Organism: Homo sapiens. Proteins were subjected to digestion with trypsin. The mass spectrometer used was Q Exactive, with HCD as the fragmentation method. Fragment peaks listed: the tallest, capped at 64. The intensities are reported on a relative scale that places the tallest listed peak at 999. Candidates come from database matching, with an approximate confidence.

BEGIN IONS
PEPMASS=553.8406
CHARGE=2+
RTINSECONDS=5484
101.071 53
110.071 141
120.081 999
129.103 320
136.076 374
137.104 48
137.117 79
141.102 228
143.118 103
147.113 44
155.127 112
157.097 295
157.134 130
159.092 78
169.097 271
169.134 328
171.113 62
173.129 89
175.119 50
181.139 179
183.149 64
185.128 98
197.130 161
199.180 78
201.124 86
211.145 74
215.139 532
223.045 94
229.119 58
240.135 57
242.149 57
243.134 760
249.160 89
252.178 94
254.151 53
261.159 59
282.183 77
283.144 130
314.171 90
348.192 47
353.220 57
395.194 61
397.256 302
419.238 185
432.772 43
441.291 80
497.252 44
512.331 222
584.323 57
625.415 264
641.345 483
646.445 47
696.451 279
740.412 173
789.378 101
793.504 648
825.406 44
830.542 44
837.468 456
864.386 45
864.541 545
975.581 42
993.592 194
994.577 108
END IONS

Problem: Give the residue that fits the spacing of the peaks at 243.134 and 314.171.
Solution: Taking the difference yields 71.037, in agreement with alanine (A), residue mass 71.037.

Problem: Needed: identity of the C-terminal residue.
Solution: Arginine, R.

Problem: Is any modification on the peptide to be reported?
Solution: Yes. To report: a heavy SILAC label on R10.

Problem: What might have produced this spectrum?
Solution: IEAPALAFLR[+6.0201] (confidence 90%)

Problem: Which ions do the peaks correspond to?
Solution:
immonium F 120.081
b2+ 243.134
y7+ 793.504
y8+ 864.541
a2+ 215.139
y7++ 397.256
y6+ 696.451
int. AP 169.097
y5+ 625.415
int. AP-CO 141.102
y4+ 512.331
y9+ 993.592
y1+ 181.139
int. AL-CO 157.134
int. AL 185.128
b3+ 314.171
y3+ 441.291
int. PAL 282.183
int. FL 261.159
int. APAL 353.220
int. APA 240.135
y8++ 432.772
y9-H2O+ 975.581

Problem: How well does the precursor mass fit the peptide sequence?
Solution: Using the theoretical m/z of 553.8368, one obtains an error of +6.8 ppm.

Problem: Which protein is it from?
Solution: Volume-regulated anion channel subunit LRRC8A (LRRC8A, Q8IWT6), residues 483 to 492.

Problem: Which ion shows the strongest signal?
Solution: The ion observed at m/z 120.081 is immonium F. It represents the immonium ion of phenylalanine.

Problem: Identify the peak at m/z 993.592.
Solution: m/z 993.592 is assigned as y9+, that is, the last 9 residues (EAPALAFLR), charge 1+.